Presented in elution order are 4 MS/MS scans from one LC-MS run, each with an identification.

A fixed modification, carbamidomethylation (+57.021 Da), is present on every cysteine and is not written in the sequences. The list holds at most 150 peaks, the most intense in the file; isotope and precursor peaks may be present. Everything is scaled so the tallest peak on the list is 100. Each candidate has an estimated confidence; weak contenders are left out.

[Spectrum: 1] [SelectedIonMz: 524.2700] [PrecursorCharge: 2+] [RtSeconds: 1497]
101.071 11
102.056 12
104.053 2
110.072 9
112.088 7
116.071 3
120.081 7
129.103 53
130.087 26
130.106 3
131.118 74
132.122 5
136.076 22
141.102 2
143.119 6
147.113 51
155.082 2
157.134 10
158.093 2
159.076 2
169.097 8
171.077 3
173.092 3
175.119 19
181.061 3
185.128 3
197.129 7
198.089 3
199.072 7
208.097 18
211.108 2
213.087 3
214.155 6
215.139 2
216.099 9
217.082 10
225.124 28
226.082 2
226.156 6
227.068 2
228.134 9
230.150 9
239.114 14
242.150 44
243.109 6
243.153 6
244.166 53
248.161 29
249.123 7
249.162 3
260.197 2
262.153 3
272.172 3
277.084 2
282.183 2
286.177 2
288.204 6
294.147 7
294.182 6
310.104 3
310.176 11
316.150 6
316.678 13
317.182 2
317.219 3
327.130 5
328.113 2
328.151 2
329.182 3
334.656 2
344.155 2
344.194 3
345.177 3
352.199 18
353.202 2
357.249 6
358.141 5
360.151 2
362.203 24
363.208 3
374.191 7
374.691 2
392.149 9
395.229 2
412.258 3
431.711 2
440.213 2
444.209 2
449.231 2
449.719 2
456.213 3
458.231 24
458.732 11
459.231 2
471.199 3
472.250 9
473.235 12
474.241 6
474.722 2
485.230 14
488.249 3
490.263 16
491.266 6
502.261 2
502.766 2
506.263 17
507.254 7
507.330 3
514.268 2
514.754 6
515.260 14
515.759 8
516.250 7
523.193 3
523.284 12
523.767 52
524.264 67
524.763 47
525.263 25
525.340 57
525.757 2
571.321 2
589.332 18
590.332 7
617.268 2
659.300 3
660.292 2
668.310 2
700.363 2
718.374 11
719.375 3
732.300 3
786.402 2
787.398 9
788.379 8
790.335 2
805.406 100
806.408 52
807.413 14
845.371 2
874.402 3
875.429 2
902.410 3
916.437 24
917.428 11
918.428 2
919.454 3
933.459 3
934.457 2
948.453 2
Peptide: LQSEVQNTK via the M+1 peak (confidence 0.90)
Mods: none | Matched intensity: 45% | Stretches of unproven order: none
Fragment annotation: 101.071 = immonium Q; 102.056 = immonium E; 129.103 = y1-H2O; 130.087 = y1-NH3; 130.106 = y1-H2O M+1; 147.113 = y1; 198.089 = int. QS-H2O; 199.072 = int. SE-H2O; 214.155 = a2; 216.099 = int. QS; 217.082 = int. SE; 225.124 = b2-NH3; 228.134 = int. VQ; 230.150 = y2-H2O; 242.150 = b2; 243.109 = int. QN; 243.153 = b2 M+1; 248.161 = y2; 249.162 = y2 M+1; 316.150 = int. SEV; 329.182 = b3; 344.155 = int. QNT; 344.194 = y3-H2O; 345.177 = y3-NH3; 362.203 = y3; 363.208 = y3 M+1; 440.213 = b4-H2O; 444.209 = int. QSEV; 472.250 = y4-H2O; 473.235 = y4-NH3; 474.241 = y4-NH3 M+1; 490.263 = y4; 491.266 = y4 M+1; 515.260 = prec-NH3^2+; 515.759 = prec-NH3^2+ M+1; 571.321 = y5-H2O; 589.332 = y5; 590.332 = y5 M+1; 700.363 = y6-H2O; 718.374 = y6; 719.375 = y6 M+1; 787.398 = y7-H2O; 788.379 = y7-NH3; 805.406 = y7; 806.408 = y7 M+1; 807.413 = y7 M+2; 916.437 = y8-NH3; 933.459 = y8; 934.457 = y8 M+1

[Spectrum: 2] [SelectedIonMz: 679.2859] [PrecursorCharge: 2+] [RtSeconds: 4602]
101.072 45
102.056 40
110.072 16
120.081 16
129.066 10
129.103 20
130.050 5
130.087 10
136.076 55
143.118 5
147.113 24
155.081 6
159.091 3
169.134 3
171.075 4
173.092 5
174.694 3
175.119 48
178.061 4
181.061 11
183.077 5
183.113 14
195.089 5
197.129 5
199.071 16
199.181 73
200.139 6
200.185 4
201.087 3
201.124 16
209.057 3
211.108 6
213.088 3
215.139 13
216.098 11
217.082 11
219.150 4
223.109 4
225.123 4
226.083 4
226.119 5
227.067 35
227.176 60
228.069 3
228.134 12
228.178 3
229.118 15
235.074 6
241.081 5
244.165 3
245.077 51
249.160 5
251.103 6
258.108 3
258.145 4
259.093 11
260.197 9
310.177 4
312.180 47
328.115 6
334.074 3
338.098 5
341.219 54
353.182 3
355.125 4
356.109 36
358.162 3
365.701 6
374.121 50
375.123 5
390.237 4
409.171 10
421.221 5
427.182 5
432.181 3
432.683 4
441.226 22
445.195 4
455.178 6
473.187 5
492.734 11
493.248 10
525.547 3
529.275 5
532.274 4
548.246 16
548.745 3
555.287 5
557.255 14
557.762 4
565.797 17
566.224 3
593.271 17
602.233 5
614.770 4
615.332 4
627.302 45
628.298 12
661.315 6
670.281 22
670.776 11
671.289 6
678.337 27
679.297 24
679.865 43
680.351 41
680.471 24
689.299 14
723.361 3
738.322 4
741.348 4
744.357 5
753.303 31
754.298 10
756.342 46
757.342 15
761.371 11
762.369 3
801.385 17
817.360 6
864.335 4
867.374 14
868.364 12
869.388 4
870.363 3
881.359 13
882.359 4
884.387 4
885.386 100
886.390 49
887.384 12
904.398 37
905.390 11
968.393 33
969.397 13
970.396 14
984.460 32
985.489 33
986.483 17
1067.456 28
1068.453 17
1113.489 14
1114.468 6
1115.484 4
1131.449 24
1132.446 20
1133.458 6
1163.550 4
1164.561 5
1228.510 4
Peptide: EDEVEEWQ[Deamidated]HR (confidence 0.99)
Mods: deamidation on Q8 | Matched intensity: 39% | Stretches of unproven order: none
Fragment annotation: 102.056 = a1; 110.072 = immonium H; 159.091 = immonium W; 175.119 = y1; 201.124 = int. EV-CO; 211.108 = int. EV-H2O; 217.082 = a2; 227.067 = b2-H2O; 228.069 = b2-H2O M+1; 229.118 = int. EV; 241.081 = int. EE-H2O; 245.077 = b2; 259.093 = int. EE; 312.180 = y2; 356.109 = b3-H2O; 358.162 = int. EVE; 374.121 = b3; 375.123 = b3 M+1; 441.226 = y3; 445.195 = a4; 455.178 = b4-H2O; 473.187 = b4; 492.734 = y7^2+; 548.246 = y8-H2O^2+; 548.745 = y8-H2O^2+ M+1; 557.255 = y8^2+; 602.233 = b5; 614.770 = y9^2+; 627.302 = y4; 670.281 = prec-H2O^2+; 738.322 = y5-H2O; 756.342 = y5; 757.342 = y5 M+1; 867.374 = y6-H2O; 868.364 = y6-NH3; 885.386 = y6; 886.390 = y6 M+1; 984.460 = y7; 1113.489 = y8; 1228.510 = y9

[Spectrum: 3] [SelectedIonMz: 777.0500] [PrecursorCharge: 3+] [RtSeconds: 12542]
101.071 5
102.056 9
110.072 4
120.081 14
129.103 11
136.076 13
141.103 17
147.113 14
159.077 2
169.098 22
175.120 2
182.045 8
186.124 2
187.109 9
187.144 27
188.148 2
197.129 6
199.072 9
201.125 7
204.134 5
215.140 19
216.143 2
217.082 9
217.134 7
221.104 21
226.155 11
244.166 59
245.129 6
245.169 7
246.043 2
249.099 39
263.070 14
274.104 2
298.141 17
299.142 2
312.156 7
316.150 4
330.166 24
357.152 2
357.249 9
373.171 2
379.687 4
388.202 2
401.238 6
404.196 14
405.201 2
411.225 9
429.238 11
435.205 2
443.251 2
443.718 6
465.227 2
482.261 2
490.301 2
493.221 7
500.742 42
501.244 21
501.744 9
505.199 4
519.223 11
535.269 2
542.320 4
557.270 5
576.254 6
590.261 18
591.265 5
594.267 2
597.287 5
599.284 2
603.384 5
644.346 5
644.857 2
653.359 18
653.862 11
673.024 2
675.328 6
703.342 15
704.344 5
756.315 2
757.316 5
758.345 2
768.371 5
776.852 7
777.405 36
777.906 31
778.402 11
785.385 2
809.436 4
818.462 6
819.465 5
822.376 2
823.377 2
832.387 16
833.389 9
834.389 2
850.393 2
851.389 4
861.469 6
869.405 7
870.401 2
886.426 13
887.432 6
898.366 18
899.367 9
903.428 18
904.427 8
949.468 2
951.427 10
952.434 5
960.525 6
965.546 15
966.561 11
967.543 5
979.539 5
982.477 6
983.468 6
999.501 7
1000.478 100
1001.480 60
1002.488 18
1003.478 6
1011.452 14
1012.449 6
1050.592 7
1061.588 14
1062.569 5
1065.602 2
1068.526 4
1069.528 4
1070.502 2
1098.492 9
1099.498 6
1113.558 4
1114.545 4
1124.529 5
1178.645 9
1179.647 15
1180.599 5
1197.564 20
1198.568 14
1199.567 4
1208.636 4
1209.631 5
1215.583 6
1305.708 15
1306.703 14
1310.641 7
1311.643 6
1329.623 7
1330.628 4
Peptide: TLDLSNNQLSEIPAELADCPK via the M+1 peak (confidence 0.90)
Mods: only the fixed ones | Matched intensity: 55% | Stretches of unproven order: T1-L2, S5-Q8, S10-E11
Fragment annotation: 101.071 = immonium Q; 102.056 = immonium E; 129.103 = y1-H2O; 141.103 = int. PA-CO; 147.113 = y1; 169.098 = int. PA; 187.144 = a2; 188.148 = a2 M+1; 197.129 = b2-H2O; 199.072 = int. SE-H2O; 201.125 = int. LS; 215.140 = b2; 216.143 = b2 M+1; 217.082 = int. SE; 226.155 = y2-H2O; 244.166 = y2; 245.169 = y2 M+1; 298.141 = int. PAE; 299.142 = int. PAE M+1; 312.156 = b3-H2O; 316.150 = int. DLS; 330.166 = b3; 357.152 = int. NNQ; 404.196 = y3; 405.201 = y3 M+1; 411.225 = int. EIPA; 429.238 = int. LDLS; 443.251 = b4; 482.261 = int. PAELA; 500.742 = y9^2+; 501.244 = y9^2+ M+1; 501.744 = y9^2+ M+2; 519.223 = y4; 590.261 = y5; 591.265 = y5 M+1; 597.287 = int. PAELAD; 703.342 = y6; 704.344 = y6 M+1; 832.387 = y7; 833.389 = y7 M+1; 834.389 = y7 M+2; 869.405 = b8-NH3; 870.401 = b8-NH3 M+1; 886.426 = b8; 887.432 = b8 M+1; 903.428 = y8; 904.427 = y8 M+1; 982.477 = b9-NH3; 999.501 = b9; 1000.478 = y9; 1001.480 = y9 M+1; 1002.488 = y9 M+2; 1068.526 = b10-H2O; 1069.528 = b10-H2O M+1; 1113.558 = y10; 1197.564 = b11-H2O; 1198.568 = b11-H2O M+1; 1199.567 = b11-H2O M+2; 1215.583 = b11; 1329.623 = y12; 1330.628 = y12 M+1

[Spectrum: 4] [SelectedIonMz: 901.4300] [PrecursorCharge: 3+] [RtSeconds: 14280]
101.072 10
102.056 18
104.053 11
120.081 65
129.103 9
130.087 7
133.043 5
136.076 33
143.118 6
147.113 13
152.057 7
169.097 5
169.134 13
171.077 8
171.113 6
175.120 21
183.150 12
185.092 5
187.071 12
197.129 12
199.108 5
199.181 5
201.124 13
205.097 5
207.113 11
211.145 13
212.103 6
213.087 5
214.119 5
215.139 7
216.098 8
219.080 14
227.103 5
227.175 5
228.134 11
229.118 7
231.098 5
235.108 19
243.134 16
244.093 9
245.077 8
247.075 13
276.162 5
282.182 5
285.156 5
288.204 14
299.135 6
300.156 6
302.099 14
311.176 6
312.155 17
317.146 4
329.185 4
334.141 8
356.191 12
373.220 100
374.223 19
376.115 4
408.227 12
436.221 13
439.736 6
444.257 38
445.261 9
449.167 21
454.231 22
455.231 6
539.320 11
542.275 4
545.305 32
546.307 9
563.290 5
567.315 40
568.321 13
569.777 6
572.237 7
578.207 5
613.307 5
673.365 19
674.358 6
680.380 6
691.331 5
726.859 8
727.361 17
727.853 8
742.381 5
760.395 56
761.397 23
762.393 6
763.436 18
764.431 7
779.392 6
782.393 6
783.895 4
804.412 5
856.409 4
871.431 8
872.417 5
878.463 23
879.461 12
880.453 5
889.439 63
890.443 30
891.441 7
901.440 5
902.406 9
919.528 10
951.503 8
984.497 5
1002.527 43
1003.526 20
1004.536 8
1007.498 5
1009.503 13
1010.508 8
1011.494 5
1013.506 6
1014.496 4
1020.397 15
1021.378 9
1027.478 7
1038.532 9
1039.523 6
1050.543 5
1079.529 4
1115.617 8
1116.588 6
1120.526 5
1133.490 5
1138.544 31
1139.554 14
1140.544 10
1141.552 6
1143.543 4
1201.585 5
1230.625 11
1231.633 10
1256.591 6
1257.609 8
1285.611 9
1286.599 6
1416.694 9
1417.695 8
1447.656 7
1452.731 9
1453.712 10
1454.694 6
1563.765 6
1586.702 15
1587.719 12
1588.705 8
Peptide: PLAGDLPVDMEFGEDLLESQTAPTR via the M+1 peak (confidence 0.90)
Mods: none | Matched intensity: 69% | Stretches of unproven order: P1-L2, G4-D5, P7-V8, G13-E14, P23-T24
Fragment annotation: 101.072 = immonium Q; 102.056 = immonium E; 104.053 = immonium M; 120.081 = immonium F; 169.097 = int. AP; 169.134 = int. PV-CO; 171.113 = int. PT-CO; 175.120 = y1; 183.150 = a2; 187.071 = int. GE; 197.129 = int. PV; 199.108 = int. PT; 199.181 = int. LL-CO; 201.124 = int. DL-CO; 205.097 = int. FG; 211.145 = b2; 214.119 = y4-NH3^2+; 215.139 = int. LE-CO; 216.098 = int. SQ; 219.080 = int. DM-CO; 227.175 = int. LL; 229.118 = int. DL; 243.134 = int. LE; 244.093 = int. AGD; 245.077 = int. ED; 247.075 = int. DM; 282.182 = b3; 299.135 = int. SQT-H2O; 302.099 = int. GED; 312.155 = int. PVD; 317.146 = int. SQT; 334.141 = int. EFG; 356.191 = y3-NH3; 373.220 = y3; 374.223 = y3 M+1; 376.115 = int. DME; 436.221 = b5-H2O; 444.257 = y4; 445.261 = y4 M+1; 449.167 = int. FGED; 454.231 = b5; 455.231 = b5 M+1; 539.320 = a6; 545.305 = y5; 546.307 = y5 M+1; 567.315 = b6; 568.321 = b6 M+1; 572.237 = int. PVDME; 673.365 = y6; 742.381 = y7-H2O; 760.395 = y7; 761.397 = y7 M+1; 763.436 = b8; 782.393 = y14^2+; 871.431 = y8-H2O; 872.417 = y8-NH3; 878.463 = b9; 879.461 = b9 M+1; 889.439 = y8; 890.443 = y8 M+1; 891.441 = y8 M+2; 1002.527 = y9; 1003.526 = y9 M+1; 1004.536 = y9 M+2; 1009.503 = b10; 1010.508 = b10 M+1; 1115.617 = y10; 1120.526 = b11-H2O; 1138.544 = b11; 1139.554 = b11 M+1; 1230.625 = y11; 1231.633 = y11 M+1; 1285.611 = b12; 1416.694 = y13; 1417.695 = y13 M+1; 1563.765 = y14; 1586.702 = b15

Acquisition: organism=Homo sapiens. Fragmented using HCD.